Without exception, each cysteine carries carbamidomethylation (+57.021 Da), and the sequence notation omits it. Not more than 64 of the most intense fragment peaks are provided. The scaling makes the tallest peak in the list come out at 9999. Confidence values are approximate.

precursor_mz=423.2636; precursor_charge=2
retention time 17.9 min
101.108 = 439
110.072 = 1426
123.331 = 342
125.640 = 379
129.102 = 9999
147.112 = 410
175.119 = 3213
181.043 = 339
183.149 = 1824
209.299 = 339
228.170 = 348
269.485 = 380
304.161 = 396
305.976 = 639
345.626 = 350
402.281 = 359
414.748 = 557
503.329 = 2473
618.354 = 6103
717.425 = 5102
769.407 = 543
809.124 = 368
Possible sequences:
* KVDTVKR - high
Elemental formula: C36H68N12O11
Monoisotopic mass: 844.5131 Da
Backbone bonds with an ion: 5 of 6
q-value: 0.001
Observed mass: 844.513 Da
Matched peaks: 175.12 (y1 +R), 402.28 (y3 +VK), 503.33 (y4 +T), 618.35 (y5 +D), 717.43 (y6 +V), 228.17 (b2 +KV), 101.11 (a1), 414.75 (p-17^2+)

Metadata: Source species: Homo sapiens. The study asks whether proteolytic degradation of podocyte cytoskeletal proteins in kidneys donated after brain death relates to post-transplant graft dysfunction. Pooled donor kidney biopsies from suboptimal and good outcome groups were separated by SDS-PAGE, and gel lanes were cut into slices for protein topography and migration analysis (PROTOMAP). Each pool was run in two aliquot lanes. Sample conditions: run type: fraction series; material: kidney cortex biopsy, pooled; fraction: gel slice 04. Proteins were proteolysed with trypsin. Instrument | Q Exactive HF.